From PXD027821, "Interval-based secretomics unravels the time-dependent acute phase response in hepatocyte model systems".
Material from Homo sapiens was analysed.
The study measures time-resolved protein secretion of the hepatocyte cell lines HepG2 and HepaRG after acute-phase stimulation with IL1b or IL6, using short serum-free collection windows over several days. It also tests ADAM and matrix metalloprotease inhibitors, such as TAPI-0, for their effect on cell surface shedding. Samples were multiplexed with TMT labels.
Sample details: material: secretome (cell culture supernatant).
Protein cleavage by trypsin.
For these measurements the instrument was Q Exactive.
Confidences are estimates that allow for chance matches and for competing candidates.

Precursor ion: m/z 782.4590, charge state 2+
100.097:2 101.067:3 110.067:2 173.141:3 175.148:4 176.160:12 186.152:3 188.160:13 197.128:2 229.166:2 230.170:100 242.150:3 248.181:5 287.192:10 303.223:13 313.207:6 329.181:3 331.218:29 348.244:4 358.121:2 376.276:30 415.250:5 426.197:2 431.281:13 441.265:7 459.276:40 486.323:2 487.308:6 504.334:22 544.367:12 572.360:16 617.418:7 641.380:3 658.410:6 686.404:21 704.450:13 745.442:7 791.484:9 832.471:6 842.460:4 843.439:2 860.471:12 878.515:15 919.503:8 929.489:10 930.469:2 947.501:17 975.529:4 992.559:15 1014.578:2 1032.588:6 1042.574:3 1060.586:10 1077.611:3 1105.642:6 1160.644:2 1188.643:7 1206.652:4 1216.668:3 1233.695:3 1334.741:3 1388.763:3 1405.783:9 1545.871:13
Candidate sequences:
1. (tmt)-TQLNSSSLQK(tmt), 99%
Modifications: a TMT 6/10/11-plex tag on the N-terminus and a TMT 6/10/11-plex tag on K10; Cleavages seen: 9 of 9; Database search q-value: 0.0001; Protein match: Serine/threonine-protein kinase MARK2 (MARK2, Q7KZI7); Species: Homo sapiens; Neutral mass: 1562.903 Da
Peaks accounted for: 230.170: intact tag, 459.276: b2, 376.276: y1, 331.218: b1, 504.334: y2, 686.404: b4, 947.501: b7, 572.360: b3, 992.559: y7, 878.515: y6, 431.281: a2, 303.223: a1, 704.450: y4, 544.367: a3, 860.471: b6, 1060.586: b8, 929.489: b7-H2O, 791.484: y5, 919.503: a7, 1188.643: b9, 617.418: y3, 441.265: b2-H2O, 1032.588: a8, 1105.642: y8, 658.410: a4, 487.308: y2-NH3, 832.471: a6, 842.460: b6-H2O, 975.529: y7-NH3, 1042.574: b8-H2O, 242.150: int. QL, 1233.695: y9, 329.181: int. SLQ, 1216.668: y9-NH3, 843.439: b6-NH3, 486.323: y2-H2O, 930.469: b7-NH3, 1160.644: a9